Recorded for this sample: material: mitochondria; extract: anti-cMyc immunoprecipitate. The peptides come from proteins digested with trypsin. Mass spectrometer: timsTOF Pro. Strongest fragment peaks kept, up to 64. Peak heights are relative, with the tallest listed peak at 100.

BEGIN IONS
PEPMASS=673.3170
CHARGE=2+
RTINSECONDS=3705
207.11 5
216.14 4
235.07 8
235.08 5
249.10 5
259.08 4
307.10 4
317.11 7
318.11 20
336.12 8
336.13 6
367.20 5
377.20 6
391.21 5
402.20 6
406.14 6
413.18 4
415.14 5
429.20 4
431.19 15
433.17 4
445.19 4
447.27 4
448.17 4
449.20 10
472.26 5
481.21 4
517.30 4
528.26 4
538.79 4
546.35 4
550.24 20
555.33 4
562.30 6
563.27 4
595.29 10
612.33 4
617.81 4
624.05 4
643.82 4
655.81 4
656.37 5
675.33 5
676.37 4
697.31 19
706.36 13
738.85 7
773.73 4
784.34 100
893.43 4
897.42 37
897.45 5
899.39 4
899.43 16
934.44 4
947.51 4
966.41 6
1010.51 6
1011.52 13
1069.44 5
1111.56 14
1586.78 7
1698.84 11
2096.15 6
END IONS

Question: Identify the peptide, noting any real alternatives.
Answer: M[+15.9949]STLISFTC[+57.0215]NR (prob. 0.99)

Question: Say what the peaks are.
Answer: 235.08 = b2+, 318.11 = b3-H2O+, 336.13 = b3+, 431.19 = b4-H2O+, 449.20 = b4+, 550.24 = y4+, 562.30 = b5+, 697.31 = y5+, 784.34 = y6+, 897.42 = y7+, 897.45 = b8+, 1010.51 = y8+, 1111.56 = y9+

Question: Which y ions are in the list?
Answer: y4, y5, y6, y7, y8 and y9.